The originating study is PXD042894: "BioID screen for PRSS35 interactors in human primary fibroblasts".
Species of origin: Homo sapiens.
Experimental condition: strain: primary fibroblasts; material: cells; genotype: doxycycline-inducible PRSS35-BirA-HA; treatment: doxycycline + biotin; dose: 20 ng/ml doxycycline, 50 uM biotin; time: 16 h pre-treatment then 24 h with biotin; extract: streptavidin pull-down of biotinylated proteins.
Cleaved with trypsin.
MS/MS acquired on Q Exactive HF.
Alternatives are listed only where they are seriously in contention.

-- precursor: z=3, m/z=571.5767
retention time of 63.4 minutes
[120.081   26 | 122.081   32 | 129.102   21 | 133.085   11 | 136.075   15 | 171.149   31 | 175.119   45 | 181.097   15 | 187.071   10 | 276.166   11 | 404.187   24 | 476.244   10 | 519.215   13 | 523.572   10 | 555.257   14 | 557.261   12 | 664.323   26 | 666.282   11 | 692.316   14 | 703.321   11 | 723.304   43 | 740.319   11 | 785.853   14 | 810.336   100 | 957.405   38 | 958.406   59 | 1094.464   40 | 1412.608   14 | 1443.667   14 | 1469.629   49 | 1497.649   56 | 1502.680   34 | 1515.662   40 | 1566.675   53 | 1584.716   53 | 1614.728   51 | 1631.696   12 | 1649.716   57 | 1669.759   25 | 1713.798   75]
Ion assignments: 810.34: y7, 175.12: y1, 723.30: y6, 1094.46: y9, 957.41: y8, 120.08: immonium F, 404.19: y3, 181.10: b2-CH4SO, 692.32: b7-CH4SO, 555.26: b6-CH4SO, 519.22: y4, 666.28: y5
Top hit: M[+15.9949]PGGM[+15.9949]IHFSGFDNDR
Confidence in the match: 0.90
Mods: oxidation on M1 and oxidation on M5
Molecular formula: C72H105N21O24S2
Calculated mass: 1711.7083 Da
Precursor error: -0.0 ppm
Cleavages seen: 8 of 14
Protein: Inactive serine protease 35 (PRSS35, Q8N3Z0)
Position in protein: 302-316
Measured neutral mass: 1711.708 Da
Residues the ladder does not order: M1-I6, N13-D14